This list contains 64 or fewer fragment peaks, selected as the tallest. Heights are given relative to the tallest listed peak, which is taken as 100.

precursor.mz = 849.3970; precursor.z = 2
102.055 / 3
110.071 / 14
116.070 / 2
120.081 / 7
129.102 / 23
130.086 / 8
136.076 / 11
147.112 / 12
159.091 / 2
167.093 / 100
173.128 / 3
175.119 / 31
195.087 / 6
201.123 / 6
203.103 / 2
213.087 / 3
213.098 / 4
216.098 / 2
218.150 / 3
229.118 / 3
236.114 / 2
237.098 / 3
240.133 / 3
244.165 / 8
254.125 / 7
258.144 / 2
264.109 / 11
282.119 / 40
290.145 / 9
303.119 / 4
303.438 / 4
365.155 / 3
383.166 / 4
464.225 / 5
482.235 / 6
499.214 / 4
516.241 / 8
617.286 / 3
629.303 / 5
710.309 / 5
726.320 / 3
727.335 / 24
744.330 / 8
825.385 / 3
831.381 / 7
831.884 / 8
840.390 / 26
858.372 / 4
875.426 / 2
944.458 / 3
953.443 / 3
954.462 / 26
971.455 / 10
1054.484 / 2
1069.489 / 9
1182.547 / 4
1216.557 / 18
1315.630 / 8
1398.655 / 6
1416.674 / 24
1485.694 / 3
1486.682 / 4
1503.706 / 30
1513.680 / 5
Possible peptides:
#1 H(cam)STVFDNLPNPEDR	85%
Mods: carbamidomethylation on H1
Molecular formula: C72H108N22O26
Precursor mass error: -0.6 ppm
Bond coverage: 11 of 13
Protein match: Serotransferrin (TF, Q29443)
Residues: 230-243
Species: Bos taurus
Order not fixed by the main ion series: P9-N10, P11-E12
Fragment annotation: 175.119 -> y1; 290.145 -> y2; 516.241 -> y4; 727.335 -> y6; 954.462 -> y8; 1069.489 -> y9; 1216.557 -> y10; 1315.630 -> y11; 1416.674 -> y12; 1503.706 -> y13; 282.119 -> b2; 383.166 -> b3; 482.235 -> b4; 629.303 -> b5; 744.330 -> b6; 858.372 -> b7; 971.455 -> b8; 1182.547 -> b10; 499.214 -> y4-NH3; 710.309 -> y6-NH3; 1398.655 -> y12-H2O; 1485.694 -> y13-H2O; 1486.682 -> y13-NH3; 264.109 -> b2-H2O; 365.155 -> b3-H2O; 464.225 -> b4-H2O; 726.320 -> b6-H2O; 953.443 -> b8-H2O; 167.093 -> a1; 254.125 -> a2; 840.390 -> precursor-H2O++; 173.128 -> int. TV-CO; 201.123 -> int. TV; 102.055 -> E immonium; 110.071 -> H immonium; 120.081 -> F immonium

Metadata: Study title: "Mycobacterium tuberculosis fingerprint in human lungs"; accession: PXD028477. Organisms in this study: Homo sapiens and Mycobacterium tuberculosis H37Rv. Sample details: material: exhaled breath condensate; extract: total protein, trypsin digest. The protein sample was treated with trypsin for digestion. What were the spectra measured on? Q Exactive HF-X.